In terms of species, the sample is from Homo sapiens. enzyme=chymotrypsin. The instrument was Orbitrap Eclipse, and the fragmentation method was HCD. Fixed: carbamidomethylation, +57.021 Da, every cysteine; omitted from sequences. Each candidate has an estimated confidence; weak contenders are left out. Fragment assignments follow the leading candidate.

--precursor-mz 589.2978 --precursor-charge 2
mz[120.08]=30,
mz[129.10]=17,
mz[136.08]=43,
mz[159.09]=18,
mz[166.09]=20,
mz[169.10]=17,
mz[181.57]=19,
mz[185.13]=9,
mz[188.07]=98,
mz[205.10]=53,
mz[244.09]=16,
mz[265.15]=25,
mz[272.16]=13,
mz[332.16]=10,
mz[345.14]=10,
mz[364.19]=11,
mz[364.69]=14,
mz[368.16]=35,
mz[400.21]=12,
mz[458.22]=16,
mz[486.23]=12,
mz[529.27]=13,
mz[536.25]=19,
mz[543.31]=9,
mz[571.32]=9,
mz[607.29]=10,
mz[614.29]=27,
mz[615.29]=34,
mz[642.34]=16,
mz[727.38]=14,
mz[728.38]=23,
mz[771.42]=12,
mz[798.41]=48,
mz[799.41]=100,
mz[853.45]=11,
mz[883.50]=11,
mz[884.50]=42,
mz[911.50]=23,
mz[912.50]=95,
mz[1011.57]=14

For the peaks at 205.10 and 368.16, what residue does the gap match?
The gap equals 163.06 and corresponds to tyrosine (Y), which has a residue mass of 163.06.

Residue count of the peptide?
Residue count: 10.

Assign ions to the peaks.
205.10 [y(1) +W] | 368.16 [y(2) +Y] | 536.25 [y(4) +PA] | 607.29 [y(5) +A] | 458.22 [b(4)] | 571.32 [b(5) +I] | 642.34 [b(6) +A] | 543.31 [a(5)] | 332.16 [int. PAY] | 345.14 [int. TDQ] | 136.08 [imm(Y)] | 159.09 [imm(W)]

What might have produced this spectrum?
LTDQIAPAYW
Confidence in the match: secure, 99%

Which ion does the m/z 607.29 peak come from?
The peak at m/z 607.29 comes from y(5), that is, the last 5 residues (APAYW), charge 1+.